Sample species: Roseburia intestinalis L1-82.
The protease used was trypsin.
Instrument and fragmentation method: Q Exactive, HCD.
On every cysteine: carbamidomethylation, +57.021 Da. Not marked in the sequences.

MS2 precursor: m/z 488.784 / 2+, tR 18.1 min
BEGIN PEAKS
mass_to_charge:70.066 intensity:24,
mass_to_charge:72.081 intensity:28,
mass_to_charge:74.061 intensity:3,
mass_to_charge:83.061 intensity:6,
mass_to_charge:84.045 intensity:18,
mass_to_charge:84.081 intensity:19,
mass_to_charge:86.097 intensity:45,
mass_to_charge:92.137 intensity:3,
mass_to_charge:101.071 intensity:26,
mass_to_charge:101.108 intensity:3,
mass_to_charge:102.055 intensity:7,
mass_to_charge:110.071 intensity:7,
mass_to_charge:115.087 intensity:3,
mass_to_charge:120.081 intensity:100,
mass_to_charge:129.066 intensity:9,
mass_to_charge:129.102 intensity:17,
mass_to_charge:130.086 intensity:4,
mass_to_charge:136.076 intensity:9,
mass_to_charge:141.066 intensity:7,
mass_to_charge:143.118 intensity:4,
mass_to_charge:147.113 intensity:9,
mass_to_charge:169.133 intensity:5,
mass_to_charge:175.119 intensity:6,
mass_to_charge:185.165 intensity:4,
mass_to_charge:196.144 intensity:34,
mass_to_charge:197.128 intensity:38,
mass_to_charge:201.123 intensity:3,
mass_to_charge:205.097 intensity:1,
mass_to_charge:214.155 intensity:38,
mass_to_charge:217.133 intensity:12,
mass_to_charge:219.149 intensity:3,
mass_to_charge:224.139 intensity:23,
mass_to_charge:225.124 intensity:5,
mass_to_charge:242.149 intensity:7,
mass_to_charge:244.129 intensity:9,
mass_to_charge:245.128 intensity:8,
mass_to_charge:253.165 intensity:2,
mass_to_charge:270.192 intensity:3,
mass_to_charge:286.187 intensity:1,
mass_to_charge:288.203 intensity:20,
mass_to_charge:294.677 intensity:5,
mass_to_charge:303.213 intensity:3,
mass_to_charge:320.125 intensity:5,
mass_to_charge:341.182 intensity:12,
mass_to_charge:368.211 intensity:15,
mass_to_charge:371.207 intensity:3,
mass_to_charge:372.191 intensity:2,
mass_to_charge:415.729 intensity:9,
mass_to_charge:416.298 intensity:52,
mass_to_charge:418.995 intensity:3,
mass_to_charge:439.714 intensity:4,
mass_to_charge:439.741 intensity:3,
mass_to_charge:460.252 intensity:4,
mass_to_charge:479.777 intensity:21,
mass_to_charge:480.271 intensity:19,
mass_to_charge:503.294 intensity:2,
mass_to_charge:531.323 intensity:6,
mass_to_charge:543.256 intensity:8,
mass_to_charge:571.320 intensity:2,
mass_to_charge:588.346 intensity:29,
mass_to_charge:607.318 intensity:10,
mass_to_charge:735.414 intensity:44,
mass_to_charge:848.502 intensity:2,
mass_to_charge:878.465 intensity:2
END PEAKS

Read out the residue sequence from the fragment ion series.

The neutral mass of the precursor (m/z 488.784, 2+) is 975.553 Da.

y series from the C-terminal end, starting value H2O + H+ (19.018):
y1 147.113: +128.095 = K
y2 303.213: +156.100 = R
y3 416.298: +113.085 = L/I
y4 531.323: +115.025 = D
y5 588.346: +57.023 = G
y6 735.414: +147.068 = F
y7 848.502: +113.088 = L/I
From the last y ion to the whole peptide (MH+): 128.06 = Q

The match is the peptide QLFGDIRK. Its calculated mass is 975.550 Da. Telling L from I takes more than these masses.

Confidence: 99%
Peak labels:
84.045  imm. Q-NH3
84.081  imm. K-NH3
86.097  imm. L/I
101.071  a1
101.108  imm. K
120.081  imm. F
129.102  y1-H2O
130.086  y1-NH3
147.113  y1
205.097  FG internal
214.155  a2
224.139  b2-H2O
225.124  b2-NH3
242.149  b2
270.192  IR internal
286.187  y2-NH3
294.677  y5(2+)
303.213  y2
320.125  FGD internal
368.211  y6(2+)
371.207  b3-H2O
372.191  b3-NH3
415.729  b7(2+)
416.298  y3
479.777  prec-H2O(2+)
480.271  prec-NH3(2+)
531.323  y4
543.256  b5-H2O
571.320  y5-NH3
588.346  y5
735.414  y6
848.502  y7